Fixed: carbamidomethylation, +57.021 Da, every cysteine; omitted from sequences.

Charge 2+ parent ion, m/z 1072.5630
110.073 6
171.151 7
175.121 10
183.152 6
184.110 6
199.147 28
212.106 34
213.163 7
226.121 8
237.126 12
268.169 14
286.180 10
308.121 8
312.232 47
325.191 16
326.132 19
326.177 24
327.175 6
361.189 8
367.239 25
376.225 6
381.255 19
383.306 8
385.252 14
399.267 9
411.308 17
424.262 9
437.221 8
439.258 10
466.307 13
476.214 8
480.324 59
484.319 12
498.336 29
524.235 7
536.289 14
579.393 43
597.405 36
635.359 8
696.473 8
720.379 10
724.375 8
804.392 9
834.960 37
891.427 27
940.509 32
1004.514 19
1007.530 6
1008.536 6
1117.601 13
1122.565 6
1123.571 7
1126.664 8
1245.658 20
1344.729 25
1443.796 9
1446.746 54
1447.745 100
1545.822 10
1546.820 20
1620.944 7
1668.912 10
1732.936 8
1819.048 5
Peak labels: 175.12 y(1), 361.19 y(3), 804.39 y(7), 891.43 y(8), 1004.51 y(9), 1117.60 y(10), 1245.66 y(11), 1344.73 y(12), 1443.80 y(13), 834.96 y(15)++, 940.51 y(17)++, 1668.91 b(15), 237.13 a(2), 325.19 int. PQV, 424.26 int. PQVV, 437.22 int. PNPQ, 536.29 int. PNPQV, 635.36 int. PNPQVV
Sequence: TYPNPQVVQLISSQIDADR
P(correct): 99%
PTMs: none; Elemental formula: C93H150N26O32; Theoretical neutral mass: 2143.0909 Da; Bonds covered: 12 of 18; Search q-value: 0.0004; Neutral mass: 2143.111 Da; Order not fixed by the main ion series: T1-Y2, P3-N4, P5-Q6, S13-I15, A17-D18
Probable second peptide in the scan: VVLVSVVPNIDTSVCAIQTK, charge 2, m/z 1071.60; its peaks: 199.15 b(2), 312.23 b(3), 376.23 y(3), 498.34 b(5), 597.41 b(6), 696.47 b(7), 720.38 y(6), 1007.53 y(9), 1122.57 y(10), 1446.75 y(13), 1545.82 y(14)

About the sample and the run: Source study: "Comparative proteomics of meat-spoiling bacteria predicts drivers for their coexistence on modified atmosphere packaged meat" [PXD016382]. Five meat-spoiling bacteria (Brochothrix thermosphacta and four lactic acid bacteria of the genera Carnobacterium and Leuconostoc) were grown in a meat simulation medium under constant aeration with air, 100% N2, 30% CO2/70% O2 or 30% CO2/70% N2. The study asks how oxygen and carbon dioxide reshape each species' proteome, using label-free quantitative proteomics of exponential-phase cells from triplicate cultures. Sample conditions: material: bacterial cells; medium: meat simulation medium; time: exponential growth phase. The proteins were cleaved with trypsin. The instrument was Q Exactive HF-X, and the fragmentation method was HCD.